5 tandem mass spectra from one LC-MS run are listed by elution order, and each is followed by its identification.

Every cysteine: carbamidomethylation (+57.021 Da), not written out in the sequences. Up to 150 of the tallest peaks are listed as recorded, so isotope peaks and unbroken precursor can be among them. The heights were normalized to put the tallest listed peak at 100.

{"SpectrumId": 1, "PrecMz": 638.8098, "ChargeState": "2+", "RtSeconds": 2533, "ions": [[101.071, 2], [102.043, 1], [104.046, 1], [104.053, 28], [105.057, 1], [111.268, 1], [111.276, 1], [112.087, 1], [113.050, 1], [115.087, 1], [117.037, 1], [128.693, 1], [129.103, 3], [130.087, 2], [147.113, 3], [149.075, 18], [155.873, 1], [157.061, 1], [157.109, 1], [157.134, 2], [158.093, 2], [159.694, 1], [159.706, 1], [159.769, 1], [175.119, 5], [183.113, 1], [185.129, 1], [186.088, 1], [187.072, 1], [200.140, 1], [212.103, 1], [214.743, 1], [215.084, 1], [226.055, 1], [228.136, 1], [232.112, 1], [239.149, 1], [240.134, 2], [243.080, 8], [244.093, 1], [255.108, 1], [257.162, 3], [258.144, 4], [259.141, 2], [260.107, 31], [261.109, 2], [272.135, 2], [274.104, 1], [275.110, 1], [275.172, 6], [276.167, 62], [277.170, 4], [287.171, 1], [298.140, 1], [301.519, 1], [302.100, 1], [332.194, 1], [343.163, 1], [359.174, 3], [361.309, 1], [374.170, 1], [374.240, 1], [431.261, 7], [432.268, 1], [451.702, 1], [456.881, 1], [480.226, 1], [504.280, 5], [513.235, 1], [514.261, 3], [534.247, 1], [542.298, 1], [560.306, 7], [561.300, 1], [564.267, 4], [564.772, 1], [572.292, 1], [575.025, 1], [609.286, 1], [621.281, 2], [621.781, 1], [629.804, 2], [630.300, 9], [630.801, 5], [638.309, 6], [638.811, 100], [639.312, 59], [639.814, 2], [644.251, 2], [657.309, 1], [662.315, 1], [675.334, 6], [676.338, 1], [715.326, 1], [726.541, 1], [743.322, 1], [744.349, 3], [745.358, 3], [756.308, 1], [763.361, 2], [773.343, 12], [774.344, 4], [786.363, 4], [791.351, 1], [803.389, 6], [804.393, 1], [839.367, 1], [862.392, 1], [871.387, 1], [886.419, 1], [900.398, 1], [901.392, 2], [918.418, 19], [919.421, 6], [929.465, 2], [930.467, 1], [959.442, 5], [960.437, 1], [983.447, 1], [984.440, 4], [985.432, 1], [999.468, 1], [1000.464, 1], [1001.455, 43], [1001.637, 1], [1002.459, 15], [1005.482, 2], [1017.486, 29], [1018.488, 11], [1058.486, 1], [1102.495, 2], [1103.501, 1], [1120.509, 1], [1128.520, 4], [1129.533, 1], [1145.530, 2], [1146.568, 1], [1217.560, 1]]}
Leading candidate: RDLEGSDIDTR (fairly high); else RDIEGSDIDTR (very low)
Leucine and isoleucine cannot be told apart here.
Matched peaks, taking the likeliest candidate:
- 112.087: imm(R-NH3)
- 157.109: y_1-H2O
- 158.093: y_1-NH3
- 175.119: y_1
- 255.108: b_2-NH3
- 259.141: y_2-NH3
- 272.135: b_2
- 274.104: int. EGS
- 276.167: y_2
- 277.170: y_2 iso1
- 374.170: y_3-NH3
- 504.280: y_4
- 514.261: b_4
- 629.804: precursor-H2O++
- 630.300: precursor-NH3++
- 630.801: precursor-NH3++ iso1
- 638.811: precursor++
- 639.312: precursor++ iso1
- 639.814: precursor++ iso2
- 745.358: y_7-H2O
- 756.308: b_7-NH3
- 763.361: y_7
- 773.343: b_7
- 774.344: b_7 iso1
- 886.419: b_8
- 983.447: b_9-H2O
- 984.440: b_9-NH3
- 1001.455: b_9
- 1002.459: b_9 iso1
- 1005.482: y_9
- 1102.495: b_10
- 1103.501: b_10 iso1
- 1120.509: y_10
Likely co-fragmented peptide: MQVDQDEGVQK, 2+, precursor 638.80. Ions: y_1 147.113, b_2 260.107, y_2 275.172, b_3 359.174, y_3 374.240, y_4 431.261, y_5 560.306, y_6 675.334, y_7 803.389, y_8 918.418, y_9 1017.486

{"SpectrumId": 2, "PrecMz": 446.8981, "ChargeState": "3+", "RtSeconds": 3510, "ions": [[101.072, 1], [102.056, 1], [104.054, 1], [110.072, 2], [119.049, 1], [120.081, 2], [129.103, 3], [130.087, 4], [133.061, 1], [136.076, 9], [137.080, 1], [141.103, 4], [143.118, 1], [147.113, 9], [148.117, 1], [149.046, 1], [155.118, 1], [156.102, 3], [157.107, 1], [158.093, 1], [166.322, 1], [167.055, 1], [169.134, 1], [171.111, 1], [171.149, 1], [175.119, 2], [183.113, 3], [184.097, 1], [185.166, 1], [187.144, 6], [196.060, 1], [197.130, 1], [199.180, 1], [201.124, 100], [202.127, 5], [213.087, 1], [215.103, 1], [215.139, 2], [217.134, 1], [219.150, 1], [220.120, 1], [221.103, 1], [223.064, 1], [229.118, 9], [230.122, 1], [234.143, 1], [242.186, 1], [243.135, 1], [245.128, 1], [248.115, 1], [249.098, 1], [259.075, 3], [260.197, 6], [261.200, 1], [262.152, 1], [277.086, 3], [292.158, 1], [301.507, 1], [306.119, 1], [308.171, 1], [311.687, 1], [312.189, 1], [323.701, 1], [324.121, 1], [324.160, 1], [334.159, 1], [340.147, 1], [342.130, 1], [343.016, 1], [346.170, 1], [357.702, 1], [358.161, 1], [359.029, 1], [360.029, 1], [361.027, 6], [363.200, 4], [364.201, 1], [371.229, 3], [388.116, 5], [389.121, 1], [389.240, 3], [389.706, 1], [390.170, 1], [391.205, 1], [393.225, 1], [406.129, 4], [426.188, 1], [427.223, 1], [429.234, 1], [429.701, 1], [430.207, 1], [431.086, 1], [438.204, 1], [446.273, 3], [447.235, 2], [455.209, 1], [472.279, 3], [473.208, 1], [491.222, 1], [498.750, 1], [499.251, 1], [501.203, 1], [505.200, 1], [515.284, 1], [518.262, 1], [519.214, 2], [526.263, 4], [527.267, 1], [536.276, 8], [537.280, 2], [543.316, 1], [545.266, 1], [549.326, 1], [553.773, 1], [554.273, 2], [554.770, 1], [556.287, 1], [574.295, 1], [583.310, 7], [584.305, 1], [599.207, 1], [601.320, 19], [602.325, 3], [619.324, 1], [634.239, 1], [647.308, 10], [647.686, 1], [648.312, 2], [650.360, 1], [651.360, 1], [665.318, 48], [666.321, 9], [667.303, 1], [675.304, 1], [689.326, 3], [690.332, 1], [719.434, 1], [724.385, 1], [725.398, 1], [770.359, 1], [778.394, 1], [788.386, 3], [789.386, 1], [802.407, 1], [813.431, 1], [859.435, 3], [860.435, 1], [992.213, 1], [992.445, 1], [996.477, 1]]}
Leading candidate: TLQHGLYYTSR (fairly high)
Matched peaks:
- 101.072: imm(Q)
- 110.072: imm(H)
- 136.076: imm(Y)
- 137.080: imm(Y) iso1
- 157.107: y_1-H2O
- 158.093: y_1-NH3
- 175.119: y_1
- 187.144: a_2
- 197.130: b_2-H2O
- 215.139: b_2
- 245.128: y_2-NH3
- 262.152: y_2
- 346.170: y_3-NH3
- 363.200: y_3
- 364.201: y_3 iso1
- 498.750: y_8++
- 499.251: y_8++ iso1
- 526.263: y_4
- 527.267: y_4 iso1
- 553.773: y_9-H2O++
- 554.273: y_9-H2O++ iso1
- 554.770: y_9-H2O++ iso2
- 619.324: y_10++
- 650.360: b_6
- 651.360: b_6 iso1
- 689.326: y_5
- 690.332: y_5 iso1
- 802.407: y_6
- 813.431: b_7
- 859.435: y_7
- 860.435: y_7 iso1

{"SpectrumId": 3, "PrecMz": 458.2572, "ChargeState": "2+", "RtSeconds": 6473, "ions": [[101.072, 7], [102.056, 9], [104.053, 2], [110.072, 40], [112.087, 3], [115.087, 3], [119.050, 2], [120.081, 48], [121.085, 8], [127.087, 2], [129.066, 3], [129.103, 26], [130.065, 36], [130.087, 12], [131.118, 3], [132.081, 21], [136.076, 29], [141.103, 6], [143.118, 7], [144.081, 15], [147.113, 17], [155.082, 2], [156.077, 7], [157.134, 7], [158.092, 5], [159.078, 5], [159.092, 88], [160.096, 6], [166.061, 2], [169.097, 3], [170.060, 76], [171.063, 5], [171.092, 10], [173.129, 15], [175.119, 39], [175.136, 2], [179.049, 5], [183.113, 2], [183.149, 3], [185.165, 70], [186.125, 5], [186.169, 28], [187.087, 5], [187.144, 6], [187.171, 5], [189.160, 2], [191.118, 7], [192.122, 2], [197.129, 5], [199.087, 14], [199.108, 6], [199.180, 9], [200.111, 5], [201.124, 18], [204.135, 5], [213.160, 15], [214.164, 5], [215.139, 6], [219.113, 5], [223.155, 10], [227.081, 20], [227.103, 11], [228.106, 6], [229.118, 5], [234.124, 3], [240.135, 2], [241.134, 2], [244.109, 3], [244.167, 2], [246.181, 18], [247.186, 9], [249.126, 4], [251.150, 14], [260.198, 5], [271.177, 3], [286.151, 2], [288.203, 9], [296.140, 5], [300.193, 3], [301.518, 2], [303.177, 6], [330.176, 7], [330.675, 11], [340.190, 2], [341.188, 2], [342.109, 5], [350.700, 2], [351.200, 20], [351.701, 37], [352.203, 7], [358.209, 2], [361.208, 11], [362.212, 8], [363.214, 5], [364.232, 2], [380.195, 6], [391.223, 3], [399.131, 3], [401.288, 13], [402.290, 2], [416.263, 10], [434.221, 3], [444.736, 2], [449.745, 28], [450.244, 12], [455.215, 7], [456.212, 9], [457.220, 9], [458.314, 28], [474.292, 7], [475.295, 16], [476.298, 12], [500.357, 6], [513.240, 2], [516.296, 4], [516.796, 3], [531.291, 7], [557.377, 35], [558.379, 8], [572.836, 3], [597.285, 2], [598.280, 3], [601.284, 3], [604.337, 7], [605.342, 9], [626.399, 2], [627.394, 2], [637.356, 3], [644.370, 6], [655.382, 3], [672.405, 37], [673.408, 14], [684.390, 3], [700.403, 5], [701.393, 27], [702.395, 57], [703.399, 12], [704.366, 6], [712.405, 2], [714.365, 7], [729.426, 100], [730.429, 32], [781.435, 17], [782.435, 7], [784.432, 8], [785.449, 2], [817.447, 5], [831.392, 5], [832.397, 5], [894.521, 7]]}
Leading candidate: WGDGVLLR (high)
Matched peaks:
- 112.087: imm(R-NH3)
- 158.092: y_1-NH3
- 159.092: imm(W)
- 160.096: imm(W) iso1
- 175.119: y_1
- 244.109: b_2
- 271.177: y_2-NH3
- 288.203: y_2
- 401.288: y_3
- 402.290: y_3 iso1
- 449.745: precursor-NH3++
- 450.244: precursor-NH3++ iso1
- 500.357: y_4
- 557.377: y_5
- 558.379: y_5 iso1
- 655.382: y_6-NH3
- 672.405: y_6
- 673.408: y_6 iso1
- 712.405: y_7-NH3
- 729.426: y_7
- 730.429: y_7 iso1

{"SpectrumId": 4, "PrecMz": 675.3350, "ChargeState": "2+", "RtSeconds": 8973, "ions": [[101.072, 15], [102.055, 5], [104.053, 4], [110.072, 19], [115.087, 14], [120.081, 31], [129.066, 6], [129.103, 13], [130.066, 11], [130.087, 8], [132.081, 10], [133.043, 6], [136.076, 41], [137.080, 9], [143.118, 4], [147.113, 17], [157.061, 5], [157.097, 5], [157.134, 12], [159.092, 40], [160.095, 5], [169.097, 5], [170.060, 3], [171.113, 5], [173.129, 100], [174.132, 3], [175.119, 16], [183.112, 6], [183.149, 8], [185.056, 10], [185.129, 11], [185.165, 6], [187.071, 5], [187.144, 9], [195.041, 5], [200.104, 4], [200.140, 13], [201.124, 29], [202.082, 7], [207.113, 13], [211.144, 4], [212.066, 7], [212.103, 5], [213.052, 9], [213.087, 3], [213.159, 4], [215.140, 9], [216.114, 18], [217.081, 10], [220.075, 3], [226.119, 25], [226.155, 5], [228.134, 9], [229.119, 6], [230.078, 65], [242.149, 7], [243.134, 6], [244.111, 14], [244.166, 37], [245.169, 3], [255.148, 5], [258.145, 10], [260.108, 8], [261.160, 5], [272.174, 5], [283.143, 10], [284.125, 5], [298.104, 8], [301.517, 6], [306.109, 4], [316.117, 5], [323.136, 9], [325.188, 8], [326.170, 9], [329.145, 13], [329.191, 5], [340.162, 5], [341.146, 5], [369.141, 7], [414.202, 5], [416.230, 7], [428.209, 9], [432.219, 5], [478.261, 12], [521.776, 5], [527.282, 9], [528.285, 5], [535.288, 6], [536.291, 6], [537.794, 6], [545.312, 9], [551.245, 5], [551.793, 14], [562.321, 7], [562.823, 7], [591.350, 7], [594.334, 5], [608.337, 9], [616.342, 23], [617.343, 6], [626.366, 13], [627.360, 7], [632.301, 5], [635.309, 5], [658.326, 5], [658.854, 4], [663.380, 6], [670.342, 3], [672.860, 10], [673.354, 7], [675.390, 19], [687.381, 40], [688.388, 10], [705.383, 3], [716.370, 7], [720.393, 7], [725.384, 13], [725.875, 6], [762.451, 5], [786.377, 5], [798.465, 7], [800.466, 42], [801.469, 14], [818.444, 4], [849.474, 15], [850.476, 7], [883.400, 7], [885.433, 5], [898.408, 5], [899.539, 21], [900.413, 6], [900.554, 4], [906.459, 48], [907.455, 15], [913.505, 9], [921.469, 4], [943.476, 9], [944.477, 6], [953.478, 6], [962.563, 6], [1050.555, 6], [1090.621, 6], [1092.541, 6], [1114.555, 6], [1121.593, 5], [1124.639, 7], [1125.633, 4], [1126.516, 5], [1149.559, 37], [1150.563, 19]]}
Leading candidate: SIGWGEEFSLPK (fairly high)
Matched peaks:
- 102.055: imm(E)
- 120.081: imm(F)
- 129.103: y_1-H2O
- 130.087: y_1-NH3
- 147.113: y_1
- 159.092: imm(W)
- 160.095: imm(W) iso1
- 173.129: a_2
- 174.132: a_2 iso1
- 183.112: b_2-H2O
- 201.124: b_2
- 226.155: y_2-H2O
- 244.166: y_2
- 245.169: y_2 iso1
- 258.145: b_3
- 298.104: int. GEE-H2O
- 316.117: int. GEE
- 591.350: y_5
- 720.393: y_6
- 906.459: y_8
- 907.455: y_8 iso1
- 1092.541: y_9
- 1149.559: y_10
- 1150.563: y_10 iso1
Likely co-fragmented peptide: LADQVMQNPQVLAALQER, 3+, precursor 675.36. Ions: y_1 175.119, b_2 185.129, y_3 432.219, b_5 527.282, y_5 616.342, b_6 658.326, y_6 687.381, b_7 786.377, y_7 800.466, y_10 1124.639

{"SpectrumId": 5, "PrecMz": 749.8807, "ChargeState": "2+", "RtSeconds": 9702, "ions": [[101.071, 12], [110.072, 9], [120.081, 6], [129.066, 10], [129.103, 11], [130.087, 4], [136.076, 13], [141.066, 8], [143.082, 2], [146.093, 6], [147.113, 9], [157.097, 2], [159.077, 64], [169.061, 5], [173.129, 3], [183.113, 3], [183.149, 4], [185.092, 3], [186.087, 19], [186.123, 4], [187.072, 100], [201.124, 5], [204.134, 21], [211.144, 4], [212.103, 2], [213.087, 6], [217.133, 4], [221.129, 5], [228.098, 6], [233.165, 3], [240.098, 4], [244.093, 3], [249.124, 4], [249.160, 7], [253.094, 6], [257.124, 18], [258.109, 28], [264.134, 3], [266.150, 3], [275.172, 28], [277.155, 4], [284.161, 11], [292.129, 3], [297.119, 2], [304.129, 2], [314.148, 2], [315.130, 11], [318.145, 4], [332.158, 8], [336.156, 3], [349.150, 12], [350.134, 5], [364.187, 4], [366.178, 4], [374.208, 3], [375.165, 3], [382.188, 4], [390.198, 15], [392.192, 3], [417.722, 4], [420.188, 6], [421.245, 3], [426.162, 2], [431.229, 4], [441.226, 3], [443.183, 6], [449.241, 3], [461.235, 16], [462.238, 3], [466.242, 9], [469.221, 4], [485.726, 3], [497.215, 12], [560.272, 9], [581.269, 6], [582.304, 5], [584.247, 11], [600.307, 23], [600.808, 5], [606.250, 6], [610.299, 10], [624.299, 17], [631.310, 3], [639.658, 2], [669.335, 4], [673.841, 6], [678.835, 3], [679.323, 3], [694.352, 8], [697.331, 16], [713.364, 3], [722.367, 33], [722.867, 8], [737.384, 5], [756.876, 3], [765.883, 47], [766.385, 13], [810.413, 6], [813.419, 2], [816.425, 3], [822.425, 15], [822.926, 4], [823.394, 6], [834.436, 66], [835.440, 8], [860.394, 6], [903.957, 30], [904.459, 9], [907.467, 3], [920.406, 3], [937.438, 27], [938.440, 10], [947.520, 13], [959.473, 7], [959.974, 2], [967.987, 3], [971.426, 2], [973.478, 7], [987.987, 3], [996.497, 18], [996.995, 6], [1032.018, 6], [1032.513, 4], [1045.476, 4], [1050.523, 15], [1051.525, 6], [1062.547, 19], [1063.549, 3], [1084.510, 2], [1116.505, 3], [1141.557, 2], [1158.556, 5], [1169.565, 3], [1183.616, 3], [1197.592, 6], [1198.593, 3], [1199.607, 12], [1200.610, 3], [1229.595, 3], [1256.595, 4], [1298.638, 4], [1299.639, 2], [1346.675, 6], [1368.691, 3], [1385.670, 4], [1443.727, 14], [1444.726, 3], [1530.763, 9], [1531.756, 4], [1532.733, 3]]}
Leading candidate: ISTFINELDSGFR (fairly high)
Matched peaks:
- 120.081: imm(F)
- 173.129: a_2
- 183.113: b_2-H2O
- 201.124: b_2
- 284.161: b_3-H2O
- 421.245: a_4
- 431.229: b_4-H2O
- 449.241: b_4
- 466.242: y_4
- 469.221: y_8++
- 581.269: y_5
- 694.352: y_6
- 823.394: y_7
- 920.406: y_8-NH3
- 937.438: y_8
- 938.440: y_8 iso1
- 1050.523: y_9
- 1051.525: y_9 iso1
- 1197.592: y_10
- 1198.593: y_10 iso1
- 1298.638: y_11
- 1299.639: y_11 iso1
- 1385.670: y_12

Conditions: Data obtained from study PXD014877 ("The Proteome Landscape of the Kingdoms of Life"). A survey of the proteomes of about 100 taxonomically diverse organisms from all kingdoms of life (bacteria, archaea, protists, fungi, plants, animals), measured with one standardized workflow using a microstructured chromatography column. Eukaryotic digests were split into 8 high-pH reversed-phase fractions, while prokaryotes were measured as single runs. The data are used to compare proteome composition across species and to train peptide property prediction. Proteolysis was carried out with trypsin. Instrument = Q Exactive; fragmentation = HCD.